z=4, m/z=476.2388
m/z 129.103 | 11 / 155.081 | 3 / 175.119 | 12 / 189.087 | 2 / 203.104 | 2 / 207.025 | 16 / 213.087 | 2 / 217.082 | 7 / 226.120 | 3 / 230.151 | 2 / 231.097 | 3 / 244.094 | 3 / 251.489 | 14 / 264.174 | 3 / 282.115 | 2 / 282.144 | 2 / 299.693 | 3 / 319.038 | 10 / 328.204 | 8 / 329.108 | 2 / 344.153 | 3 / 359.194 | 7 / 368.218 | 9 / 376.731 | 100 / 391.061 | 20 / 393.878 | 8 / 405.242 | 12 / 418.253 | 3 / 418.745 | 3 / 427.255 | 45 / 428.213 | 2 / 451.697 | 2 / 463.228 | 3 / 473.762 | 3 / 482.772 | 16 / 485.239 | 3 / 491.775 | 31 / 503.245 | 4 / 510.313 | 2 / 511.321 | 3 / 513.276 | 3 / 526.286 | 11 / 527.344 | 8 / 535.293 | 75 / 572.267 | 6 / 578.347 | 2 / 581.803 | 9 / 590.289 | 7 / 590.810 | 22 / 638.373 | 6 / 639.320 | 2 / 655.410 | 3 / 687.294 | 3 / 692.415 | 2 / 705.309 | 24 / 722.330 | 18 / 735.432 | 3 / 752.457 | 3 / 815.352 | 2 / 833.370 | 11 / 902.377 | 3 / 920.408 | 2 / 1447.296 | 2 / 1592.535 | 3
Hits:
* KTESGSDQSETPGAPVRR | confident
Modifications: none | Chemical formula: C76H128N26O31 | Theoretical neutral mass: 1900.9239 Da | Mass error: +1.2 ppm | Share of listed intensity explained: 79% | Bond coverage: 13 of 17 | Observed mass: 1900.926 Da | Order taken from the database: K1-T2, S4-G5, P15-R17
Assigned peaks: 155.08 -> internal-PG | 175.12 -> y1+ | 189.09 -> internal-ES-CO | 203.10 -> internal-TE-CO | 213.09 -> internal-TE-H2O | 217.08 -> internal-ES | 226.12 -> internal-PGA | 230.15 -> b2+ | 231.10 -> internal-TE | 244.09 -> internal-DQ | 251.49 -> y7+++ | 264.17 -> y4++ | 299.69 -> y5++ | 328.20 -> y6++ | 344.15 -> b7-H2O++ | 359.19 -> b3+ | 368.22 -> y7-NH3++ | 376.73 -> y7++ | 418.25 -> y8-H2O++ | 418.75 -> y8-NH3++ | 427.26 -> y8++ | 428.21 -> b4-H2O+ | 451.70 -> b9-H2O++ | 482.77 -> y9-H2O++ | 485.24 -> b5-H2O+ | 491.78 -> y9++ | 503.25 -> b5+ | 510.31 -> y4-NH3+ | 526.29 -> y10-H2O++ | 527.34 -> y4+ | 535.29 -> y10++ | 572.27 -> b6-H2O+ | 578.35 -> internal-PGAPVR | 590.29 -> b6+ | 590.81 -> y11-NH3++ | 638.37 -> y6-NH3+ | 655.41 -> y6+ | 687.29 -> b7-H2O+ | 705.31 -> b7+ | 735.43 -> y7-NH3+ | 752.46 -> y7+ | 815.35 -> b8-H2O+ | 833.37 -> b8+ | 902.38 -> b9-H2O+ | 920.41 -> b9+

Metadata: Sample from Homo sapiens. The sample was digested using trypsin. Note that fragmentation was by HCD.